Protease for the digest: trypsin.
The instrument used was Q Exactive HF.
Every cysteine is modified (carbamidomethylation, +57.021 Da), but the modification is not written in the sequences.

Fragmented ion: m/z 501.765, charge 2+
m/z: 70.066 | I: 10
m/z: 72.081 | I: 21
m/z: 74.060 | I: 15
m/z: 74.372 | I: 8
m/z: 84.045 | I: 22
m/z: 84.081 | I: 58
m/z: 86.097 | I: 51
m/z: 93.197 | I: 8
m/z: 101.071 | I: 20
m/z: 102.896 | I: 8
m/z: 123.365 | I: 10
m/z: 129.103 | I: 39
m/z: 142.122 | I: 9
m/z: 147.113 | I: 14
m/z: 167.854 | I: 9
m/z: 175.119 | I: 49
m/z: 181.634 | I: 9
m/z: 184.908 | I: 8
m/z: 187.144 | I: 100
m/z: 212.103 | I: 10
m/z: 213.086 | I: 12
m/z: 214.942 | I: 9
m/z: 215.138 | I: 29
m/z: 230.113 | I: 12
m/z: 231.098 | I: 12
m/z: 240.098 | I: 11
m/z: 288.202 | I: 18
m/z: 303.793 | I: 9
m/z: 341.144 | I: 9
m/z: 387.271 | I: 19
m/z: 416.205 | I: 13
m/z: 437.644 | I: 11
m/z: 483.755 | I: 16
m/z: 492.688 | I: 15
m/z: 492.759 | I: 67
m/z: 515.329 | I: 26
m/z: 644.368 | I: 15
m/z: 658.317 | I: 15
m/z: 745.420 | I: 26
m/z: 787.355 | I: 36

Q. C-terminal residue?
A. It is arginine (R).

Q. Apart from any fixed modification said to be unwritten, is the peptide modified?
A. Modifications to report: none.

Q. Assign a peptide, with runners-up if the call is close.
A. QETEQVLR
Chance of being right: 0.99
Runners-up: -

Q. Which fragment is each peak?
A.
immonium V	72.081
immonium T	74.060
immonium E-H2O	84.045
immonium L/I	86.097
a1+	101.071
y1+	175.119
int ET-H2O	213.086
a2+	230.113
int ET	231.098
b2-H2O+	240.098
y2+	288.202
b3-H2O+	341.144
y3+	387.271
precursor-H2O++	492.759
y4+	515.329
y5+	644.368
y6+	745.420

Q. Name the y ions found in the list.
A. y1, y2, y3, y4, y5 and y6.

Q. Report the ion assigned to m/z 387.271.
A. At m/z 387.271: y3+, corresponding to the last 3 residues (VLR), charge 1+.

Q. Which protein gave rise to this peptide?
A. ATP-dependent RNA helicase (BATR1942_01310, A0ABM5LTU3), residues 189 to 196.